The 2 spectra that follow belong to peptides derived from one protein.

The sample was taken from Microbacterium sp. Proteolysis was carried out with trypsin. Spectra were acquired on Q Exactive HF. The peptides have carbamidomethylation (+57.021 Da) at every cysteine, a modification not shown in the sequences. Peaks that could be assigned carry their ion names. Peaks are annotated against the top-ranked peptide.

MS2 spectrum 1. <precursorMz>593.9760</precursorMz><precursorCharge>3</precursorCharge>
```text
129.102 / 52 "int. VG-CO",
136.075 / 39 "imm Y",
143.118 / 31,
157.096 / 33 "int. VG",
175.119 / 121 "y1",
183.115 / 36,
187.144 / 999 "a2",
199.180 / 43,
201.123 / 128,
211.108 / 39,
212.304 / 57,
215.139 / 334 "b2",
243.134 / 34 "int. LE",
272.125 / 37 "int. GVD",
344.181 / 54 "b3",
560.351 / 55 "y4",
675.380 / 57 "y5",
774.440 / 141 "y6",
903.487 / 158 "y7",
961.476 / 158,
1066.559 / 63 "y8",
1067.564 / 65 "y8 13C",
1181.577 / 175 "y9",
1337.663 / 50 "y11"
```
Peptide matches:
  TLEVGVDYEVDEKKR	high, 99%

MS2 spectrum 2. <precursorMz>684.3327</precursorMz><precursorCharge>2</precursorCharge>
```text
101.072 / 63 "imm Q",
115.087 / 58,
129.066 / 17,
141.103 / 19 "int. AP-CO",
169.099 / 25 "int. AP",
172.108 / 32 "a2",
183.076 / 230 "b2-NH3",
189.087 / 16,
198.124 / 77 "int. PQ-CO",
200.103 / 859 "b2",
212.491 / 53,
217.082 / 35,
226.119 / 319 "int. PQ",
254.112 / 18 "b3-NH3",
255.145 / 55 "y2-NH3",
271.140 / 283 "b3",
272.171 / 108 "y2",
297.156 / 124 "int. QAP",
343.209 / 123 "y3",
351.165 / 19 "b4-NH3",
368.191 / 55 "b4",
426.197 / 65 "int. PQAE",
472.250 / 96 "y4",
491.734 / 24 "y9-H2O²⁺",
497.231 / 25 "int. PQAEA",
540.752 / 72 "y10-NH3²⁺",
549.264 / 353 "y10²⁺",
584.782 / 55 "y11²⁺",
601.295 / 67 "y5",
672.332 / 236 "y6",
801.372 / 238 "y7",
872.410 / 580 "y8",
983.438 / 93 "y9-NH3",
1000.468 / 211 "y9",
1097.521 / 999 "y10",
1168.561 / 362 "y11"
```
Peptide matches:
  AQAPQAEAEEAPR	high, 99%

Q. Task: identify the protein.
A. Protein translocase subunit SecA (secA, A0AAJ5V9M0, Microbacterium maritypicum).

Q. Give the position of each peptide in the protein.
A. TLEVGVDYEVDEKKR (245-259), AQAPQAEAEEAPR (893-905).

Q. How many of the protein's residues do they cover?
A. That is 28 of 933 residues, so 3%.